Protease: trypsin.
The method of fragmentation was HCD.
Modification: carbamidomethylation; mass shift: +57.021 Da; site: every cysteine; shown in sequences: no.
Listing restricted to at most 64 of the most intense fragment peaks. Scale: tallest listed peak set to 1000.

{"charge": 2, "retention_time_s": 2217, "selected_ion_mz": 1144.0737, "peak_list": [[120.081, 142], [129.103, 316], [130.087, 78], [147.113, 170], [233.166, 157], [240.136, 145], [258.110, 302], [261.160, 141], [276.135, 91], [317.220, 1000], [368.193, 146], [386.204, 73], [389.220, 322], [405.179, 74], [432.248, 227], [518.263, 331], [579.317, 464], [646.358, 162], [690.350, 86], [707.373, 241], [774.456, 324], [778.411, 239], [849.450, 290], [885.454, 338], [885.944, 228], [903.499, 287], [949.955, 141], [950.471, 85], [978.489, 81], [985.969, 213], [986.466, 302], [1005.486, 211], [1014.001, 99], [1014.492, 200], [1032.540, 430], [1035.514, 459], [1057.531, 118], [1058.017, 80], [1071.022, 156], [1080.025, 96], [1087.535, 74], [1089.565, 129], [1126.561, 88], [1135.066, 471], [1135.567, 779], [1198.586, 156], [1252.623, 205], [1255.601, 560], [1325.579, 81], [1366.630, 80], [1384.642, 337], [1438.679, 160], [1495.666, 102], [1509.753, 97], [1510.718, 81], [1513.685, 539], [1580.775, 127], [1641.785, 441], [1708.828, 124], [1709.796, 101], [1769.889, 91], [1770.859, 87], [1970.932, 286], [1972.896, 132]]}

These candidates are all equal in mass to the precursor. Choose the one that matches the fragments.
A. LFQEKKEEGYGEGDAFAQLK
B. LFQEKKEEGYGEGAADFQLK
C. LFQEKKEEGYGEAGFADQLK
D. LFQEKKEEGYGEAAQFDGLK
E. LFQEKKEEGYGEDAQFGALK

The answer is D. Matching the b and y ions to the spectrum gives 25 for A, 25 for B, 26 for C, 34 for D and 25 for E.

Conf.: 99%
Interpreted peaks: y3+ at 317.22, parent-NH3++ at 1135.57, y12+ at 1255.60, y14+ at 1513.69, parent-H2O++ at 1135.07, y5+ at 579.32, y10+ at 1035.51, y15+ at 1641.79, b8+ at 1032.54, y16++ at 885.45, y13+ at 1384.64, b4+ at 518.26, b6+ at 774.46, b3+ at 389.22, y1-H2O+ at 129.10, b17++ M+1 at 986.47, int. QE at 258.11, y8+ at 849.45, b7+ at 903.50, b17+ at 1970.93, y6+ at 707.37, y7+ at 778.41, y4+ at 432.25, b17++ at 985.97, y18-NH3++ at 1005.49, b10+ at 1252.62, y1+ at 147.11, b5+ at 646.36, b12+ at 1438.68, a2+ at 233.17, b19++ at 1071.02, y11+ at 1198.59, int. QEK-H2O at 368.19, imm(F) at 120.08, b2+ at 261.16, y17++ at 949.96, b9+ at 1089.57, b14+ at 1580.78, b15+ at 1708.83, y14-H2O+ at 1495.67, y18++ at 1014.00, int. FQ at 276.14, y16+ at 1769.89, y6-NH3+ at 690.35, y9+ at 978.49, y13-H2O+ at 1366.63, y1-NH3+ at 130.09, y19++ at 1087.54, int. FQE at 405.18, int. QEK at 386.20